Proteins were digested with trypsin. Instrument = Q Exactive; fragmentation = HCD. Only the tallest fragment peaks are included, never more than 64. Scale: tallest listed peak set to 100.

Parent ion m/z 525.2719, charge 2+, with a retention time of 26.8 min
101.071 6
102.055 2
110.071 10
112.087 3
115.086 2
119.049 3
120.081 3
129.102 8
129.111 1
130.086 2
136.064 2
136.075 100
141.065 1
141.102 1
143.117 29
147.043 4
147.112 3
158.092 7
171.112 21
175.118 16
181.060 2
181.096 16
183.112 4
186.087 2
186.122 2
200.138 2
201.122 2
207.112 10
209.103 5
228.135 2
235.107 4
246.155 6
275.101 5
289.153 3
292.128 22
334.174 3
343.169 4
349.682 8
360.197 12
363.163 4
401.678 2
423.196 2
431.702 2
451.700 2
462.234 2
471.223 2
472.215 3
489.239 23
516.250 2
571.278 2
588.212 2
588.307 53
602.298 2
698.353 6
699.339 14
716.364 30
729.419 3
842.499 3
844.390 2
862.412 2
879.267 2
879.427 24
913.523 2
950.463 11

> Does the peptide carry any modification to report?
No, none.

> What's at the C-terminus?
It is arginine (R).

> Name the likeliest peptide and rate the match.
VAYQVENAR
Assignment confidence: 99%

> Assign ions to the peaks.
175.118 -> y1 | 246.155 -> y2 | 360.197 -> y3 | 489.239 -> y4 | 588.307 -> y5 | 716.364 -> y6 | 879.427 -> y7 | 950.463 -> y8 | 171.112 -> b2 | 334.174 -> b3 | 462.234 -> b4 | 158.092 -> y1-NH3 | 343.169 -> y3-NH3 | 472.215 -> y4-NH3 | 571.278 -> y5-NH3 | 698.353 -> y6-H2O | 699.339 -> y6-NH3 | 349.682 -> y6-H2O^2 | 431.702 -> y7-NH3^2 | 143.117 -> a2 | 186.087 -> internal NA | 200.138 -> internal QV-CO | 207.112 -> internal AY-CO | 228.135 -> internal QV | 235.107 -> internal AY | 292.128 -> internal YQ | 363.163 -> internal AYQ | 101.071 -> Q immonium | 102.055 -> E immonium | 112.087 -> R-NH3 immonium | 129.111 -> R immonium | 136.075 -> Y immonium

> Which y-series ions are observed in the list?
y1, y2, y3, y4, y5, y6, y7 and y8.

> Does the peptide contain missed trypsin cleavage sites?
No missed sites.

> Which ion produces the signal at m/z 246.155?
m/z 246.155 represents y2, namely the last 2 residues (AR), charge 1+.

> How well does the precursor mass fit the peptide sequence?
Calculation gives m/z 525.2724, hence an error of -0.9 ppm.